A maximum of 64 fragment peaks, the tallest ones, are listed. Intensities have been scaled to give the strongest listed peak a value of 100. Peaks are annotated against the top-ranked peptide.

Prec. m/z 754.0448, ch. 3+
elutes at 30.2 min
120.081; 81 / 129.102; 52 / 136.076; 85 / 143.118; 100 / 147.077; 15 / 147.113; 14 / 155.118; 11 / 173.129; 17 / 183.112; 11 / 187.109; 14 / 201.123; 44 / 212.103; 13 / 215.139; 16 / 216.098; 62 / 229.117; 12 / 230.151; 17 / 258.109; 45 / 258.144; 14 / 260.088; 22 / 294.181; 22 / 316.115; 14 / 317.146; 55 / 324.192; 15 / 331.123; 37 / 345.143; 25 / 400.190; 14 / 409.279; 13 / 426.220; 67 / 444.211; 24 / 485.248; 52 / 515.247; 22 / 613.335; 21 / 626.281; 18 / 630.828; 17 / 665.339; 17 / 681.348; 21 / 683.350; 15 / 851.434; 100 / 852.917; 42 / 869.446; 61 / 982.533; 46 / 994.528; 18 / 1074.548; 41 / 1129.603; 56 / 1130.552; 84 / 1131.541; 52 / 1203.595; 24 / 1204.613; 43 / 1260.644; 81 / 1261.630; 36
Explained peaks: 120.081 imm F; 129.102 y1-H2O; 136.076 imm Y; 147.113 y1; 173.129 a2; 183.112 b2-H2O; 201.123 b2; 260.088 SGD internal; 294.181 y2; 331.123 SGDA internal; 345.143 SQE internal; 444.211 SQEV internal; 613.335 y5; 630.828 y10++; 852.917 b16++; 1074.548 y8; 1203.595 y9; 1260.644 y10
Top hit: ISQEVSGDALGEE(+57.02)FKGYVFK
Certainty: very low
Lower-ranked matches: LSQEVSGDALGEE(+57.02)FKGYVFK, very low; ISQEVSGDALGEEFK(+57.02)GYVFK, very low

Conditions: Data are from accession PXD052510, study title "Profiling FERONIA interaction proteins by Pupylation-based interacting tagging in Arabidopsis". Material from Arabidopsis thaliana was analysed. Recorded for this sample: strain: Col-0; extract: anti-FLAG immunoprecipitation of pupylated proteins. Enzyme used for proteolysis: trypsin. Fragmentation by HCD; spectra measured on Orbitrap Fusion Lumos.